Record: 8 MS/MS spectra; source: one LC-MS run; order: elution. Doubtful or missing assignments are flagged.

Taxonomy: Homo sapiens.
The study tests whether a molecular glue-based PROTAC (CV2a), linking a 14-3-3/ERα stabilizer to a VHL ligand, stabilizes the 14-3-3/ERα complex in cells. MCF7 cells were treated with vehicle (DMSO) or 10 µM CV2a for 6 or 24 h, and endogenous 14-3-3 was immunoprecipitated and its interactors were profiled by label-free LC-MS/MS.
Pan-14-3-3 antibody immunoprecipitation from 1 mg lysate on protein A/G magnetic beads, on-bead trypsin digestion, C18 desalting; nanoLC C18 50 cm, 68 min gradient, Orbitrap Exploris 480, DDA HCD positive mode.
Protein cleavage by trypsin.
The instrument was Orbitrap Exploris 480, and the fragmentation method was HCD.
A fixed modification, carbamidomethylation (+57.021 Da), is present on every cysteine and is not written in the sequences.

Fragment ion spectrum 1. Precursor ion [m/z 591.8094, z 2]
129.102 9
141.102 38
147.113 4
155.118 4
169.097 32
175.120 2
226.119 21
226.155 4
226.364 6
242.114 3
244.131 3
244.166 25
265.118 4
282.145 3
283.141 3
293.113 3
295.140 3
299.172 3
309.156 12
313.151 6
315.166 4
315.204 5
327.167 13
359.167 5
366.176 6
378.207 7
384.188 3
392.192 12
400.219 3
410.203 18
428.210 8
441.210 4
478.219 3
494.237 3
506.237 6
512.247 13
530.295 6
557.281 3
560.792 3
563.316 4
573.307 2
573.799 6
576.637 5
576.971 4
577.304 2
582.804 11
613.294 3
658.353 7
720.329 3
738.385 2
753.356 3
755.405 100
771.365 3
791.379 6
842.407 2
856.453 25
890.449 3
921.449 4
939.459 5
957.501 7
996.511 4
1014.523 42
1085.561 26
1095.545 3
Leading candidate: PAGTTPGASQAPK
Probability correct: 99%
Protein: Mitotic interactor and substrate of PLK1 (MISP, Q8IVT2) | Order not shown by the fragments: G7-A8, S9-Q10
Peak labels:
mz,ion
129.102,y1-H2O
141.102,a2
147.113,y1
169.097,b2
226.119,b3
226.155,y2-H2O
244.166,y2
299.172,a4
309.156,b4-H2O
313.151,internal PGAS
315.204,y3
327.167,b4
378.207,y8++
384.188,internal SQAP
400.219,a5
410.203,b5-H2O
428.210,b5
441.210,internal PGASQ
512.247,internal PGASQA
530.295,y5
582.804,prec-H2O++
658.353,y7
738.385,y8-NH3
755.405,y8
856.453,y9
921.449,b11-H2O
939.459,b11
957.501,y10
996.511,y11-H2O
1014.523,y11
1085.561,y12

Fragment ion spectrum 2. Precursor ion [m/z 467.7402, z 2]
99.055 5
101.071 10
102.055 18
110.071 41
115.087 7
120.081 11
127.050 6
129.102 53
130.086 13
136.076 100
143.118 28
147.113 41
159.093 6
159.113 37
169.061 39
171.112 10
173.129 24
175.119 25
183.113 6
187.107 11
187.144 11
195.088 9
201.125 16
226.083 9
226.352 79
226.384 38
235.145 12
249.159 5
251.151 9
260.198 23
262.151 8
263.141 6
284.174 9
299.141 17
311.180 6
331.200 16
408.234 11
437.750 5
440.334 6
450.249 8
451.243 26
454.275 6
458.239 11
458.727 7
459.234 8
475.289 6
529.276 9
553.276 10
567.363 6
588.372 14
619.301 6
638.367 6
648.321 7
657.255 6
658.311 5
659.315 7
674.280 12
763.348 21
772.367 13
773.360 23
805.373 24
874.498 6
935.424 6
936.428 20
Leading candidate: KWEDDLK as its M+1 isotope
Probability correct: 70%
Peak labels:
mz,ion
102.055,E immonium
129.102,y1-H2O
130.086,y1-NH3
147.113,y1
159.093,W immonium
260.198,y2
458.239,prec-H2O++
458.727,prec-NH3++
619.301,y5
657.255,b5-NH3
674.280,b5
805.373,y6

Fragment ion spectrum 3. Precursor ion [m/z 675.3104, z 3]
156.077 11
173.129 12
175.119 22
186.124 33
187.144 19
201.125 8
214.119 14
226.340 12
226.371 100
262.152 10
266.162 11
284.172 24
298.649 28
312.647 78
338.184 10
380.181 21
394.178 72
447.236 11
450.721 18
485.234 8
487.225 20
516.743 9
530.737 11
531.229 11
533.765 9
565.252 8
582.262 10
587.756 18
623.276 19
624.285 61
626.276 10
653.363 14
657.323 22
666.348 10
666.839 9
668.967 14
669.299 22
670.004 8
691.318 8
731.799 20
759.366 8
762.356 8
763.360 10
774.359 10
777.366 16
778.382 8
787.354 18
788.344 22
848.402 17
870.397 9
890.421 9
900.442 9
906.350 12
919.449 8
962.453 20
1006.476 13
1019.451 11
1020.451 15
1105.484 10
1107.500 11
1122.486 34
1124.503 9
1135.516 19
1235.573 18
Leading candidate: RDGTGHYLCNACGLYHK as its M+2 isotope
Probability correct: 99%
Order not shown by the fragments: R1-G5, C12-G13, H16-K17
Peak labels:
mz,ion
156.077,b3-H2O++
266.162,y2-H2O
284.172,y2
312.647,b6++
394.178,b7++
447.236,y3
450.721,b8++
487.225,b5
530.737,b9++
587.756,b10++
623.276,b11++
624.285,b6
668.967,prec-NH3+++
669.299,prec-NH3+++ 13C
731.799,b13++
777.366,y6
787.354,b7
788.344,b14++
848.402,y7
900.442,b8
962.453,y8
1122.486,y9
1235.573,y10

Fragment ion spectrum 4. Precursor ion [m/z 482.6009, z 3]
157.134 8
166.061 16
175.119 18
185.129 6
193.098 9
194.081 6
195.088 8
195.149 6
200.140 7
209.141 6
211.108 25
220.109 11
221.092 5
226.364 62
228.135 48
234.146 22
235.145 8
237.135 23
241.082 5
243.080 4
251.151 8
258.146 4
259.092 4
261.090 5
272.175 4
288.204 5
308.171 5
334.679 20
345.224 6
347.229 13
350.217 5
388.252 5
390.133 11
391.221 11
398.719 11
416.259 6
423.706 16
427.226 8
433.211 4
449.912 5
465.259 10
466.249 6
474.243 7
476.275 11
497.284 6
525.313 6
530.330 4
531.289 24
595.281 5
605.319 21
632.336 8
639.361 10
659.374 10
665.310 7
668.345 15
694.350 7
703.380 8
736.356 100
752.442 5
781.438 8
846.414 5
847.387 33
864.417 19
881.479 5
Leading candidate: VHLSQEINHLQK
Probability correct: 90%
Protein: Unconventional myosin-Vc (MYO5C, Q9NQX4) | Order not shown by the fragments: V1-H2, S4-Q5, L10-K12
Peak labels:
mz,ion
209.141,a2
237.135,b2
258.146,y2-NH3
350.217,b3
388.252,y3
525.313,y4
639.361,y5
694.350,b6
752.442,y6
881.479,y7

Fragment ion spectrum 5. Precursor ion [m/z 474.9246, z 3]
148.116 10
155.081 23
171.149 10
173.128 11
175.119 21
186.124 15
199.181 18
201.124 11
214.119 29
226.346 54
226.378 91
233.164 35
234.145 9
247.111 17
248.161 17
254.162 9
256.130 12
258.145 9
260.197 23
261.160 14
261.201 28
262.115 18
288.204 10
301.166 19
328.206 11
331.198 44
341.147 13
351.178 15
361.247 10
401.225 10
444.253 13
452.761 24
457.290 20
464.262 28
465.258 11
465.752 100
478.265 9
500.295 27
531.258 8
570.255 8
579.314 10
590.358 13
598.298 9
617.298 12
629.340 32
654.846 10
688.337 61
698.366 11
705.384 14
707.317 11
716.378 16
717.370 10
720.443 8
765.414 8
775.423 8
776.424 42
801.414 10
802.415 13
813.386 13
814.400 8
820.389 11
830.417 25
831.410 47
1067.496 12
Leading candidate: LLKEETETFPSK as its M+1 isotope
Probability correct: 90%
Order not shown by the fragments: E4-E7, S11-K12
Peak labels:
mz,ion
199.181,a2
234.145,y2
331.198,y3
478.265,y4
579.314,y5
598.298,y10++
654.846,y11++
1067.496,y9

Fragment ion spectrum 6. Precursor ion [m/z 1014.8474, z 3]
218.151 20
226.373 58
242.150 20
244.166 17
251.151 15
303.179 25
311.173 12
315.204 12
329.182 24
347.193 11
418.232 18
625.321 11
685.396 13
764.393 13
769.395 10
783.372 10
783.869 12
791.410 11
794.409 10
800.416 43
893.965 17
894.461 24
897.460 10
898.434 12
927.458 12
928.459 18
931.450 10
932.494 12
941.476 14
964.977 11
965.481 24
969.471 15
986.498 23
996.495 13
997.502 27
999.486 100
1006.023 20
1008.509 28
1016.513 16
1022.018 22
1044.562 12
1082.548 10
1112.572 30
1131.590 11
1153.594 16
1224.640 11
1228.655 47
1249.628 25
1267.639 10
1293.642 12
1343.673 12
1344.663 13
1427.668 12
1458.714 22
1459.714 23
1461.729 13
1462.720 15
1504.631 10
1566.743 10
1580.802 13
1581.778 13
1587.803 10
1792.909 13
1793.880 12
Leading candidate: GPPAPATATPAPTSPFPSATAGSMTYSLVAPK as its M+1 isotope
Probability correct: 60%
Peak labels:
mz,ion
244.166,y2
315.204,y3
764.393,b9
932.494,b11
1008.509,prec-H2O+++
1082.548,y22-NH3++
1112.572,b13-H2O
1153.594,y11
1224.640,y12
1267.639,y26-NH3++
1461.729,b16
1462.720,b16 13C
1580.802,y16

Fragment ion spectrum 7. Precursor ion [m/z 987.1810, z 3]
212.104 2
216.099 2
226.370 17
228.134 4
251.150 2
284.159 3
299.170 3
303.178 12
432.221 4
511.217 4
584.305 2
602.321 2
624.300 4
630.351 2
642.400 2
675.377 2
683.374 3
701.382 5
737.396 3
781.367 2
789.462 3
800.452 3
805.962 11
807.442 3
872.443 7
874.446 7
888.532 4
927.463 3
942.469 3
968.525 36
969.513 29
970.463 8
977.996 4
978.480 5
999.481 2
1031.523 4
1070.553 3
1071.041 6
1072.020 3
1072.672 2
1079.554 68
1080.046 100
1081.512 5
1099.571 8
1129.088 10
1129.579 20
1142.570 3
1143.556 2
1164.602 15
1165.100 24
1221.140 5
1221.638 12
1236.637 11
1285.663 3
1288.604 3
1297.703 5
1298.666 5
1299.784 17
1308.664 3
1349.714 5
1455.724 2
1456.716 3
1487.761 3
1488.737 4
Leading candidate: VTTSQLAVPPTTCTVLLLAESEGERER as its M+2 isotope
Probability correct: 60%
Peak labels:
mz,ion
284.159,b3-H2O
630.351,b6
683.374,b7-H2O
701.382,b7
800.452,b8
872.443,y15-H2O++
1070.553,y19-H2O++
1071.041,y19-NH3++
1079.554,y19++
1080.046,y19++ 13C
1129.088,y20++
1164.602,y21++
1165.100,y21++ 13C
1221.140,y22++
1221.638,y22++ 13C

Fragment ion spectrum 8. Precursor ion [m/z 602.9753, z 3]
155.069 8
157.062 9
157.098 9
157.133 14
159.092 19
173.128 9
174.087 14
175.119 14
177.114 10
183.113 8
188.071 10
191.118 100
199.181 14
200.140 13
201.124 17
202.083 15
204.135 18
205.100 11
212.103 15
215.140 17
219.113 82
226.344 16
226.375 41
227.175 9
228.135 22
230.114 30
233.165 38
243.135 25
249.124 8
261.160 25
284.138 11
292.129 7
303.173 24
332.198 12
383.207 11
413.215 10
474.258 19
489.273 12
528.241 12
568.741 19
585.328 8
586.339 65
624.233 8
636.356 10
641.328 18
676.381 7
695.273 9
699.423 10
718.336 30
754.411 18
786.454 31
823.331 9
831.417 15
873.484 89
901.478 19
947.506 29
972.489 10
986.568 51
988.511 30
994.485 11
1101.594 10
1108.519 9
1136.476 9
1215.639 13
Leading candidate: NSEFINLSFLLDHEK as its M+1 isotope
Probability correct: 90%
Protein: Synaptotagmin-like protein 5 (SYTL5, Q8TDW5) | Order not shown by the fragments: N1-S2, E3-I5, H13-K15
Peak labels:
mz,ion
174.087,a2
202.083,b2
413.215,y3
528.241,y4
641.328,y5
754.411,y6
901.478,y7
988.511,y8
1101.594,y9
1215.639,y10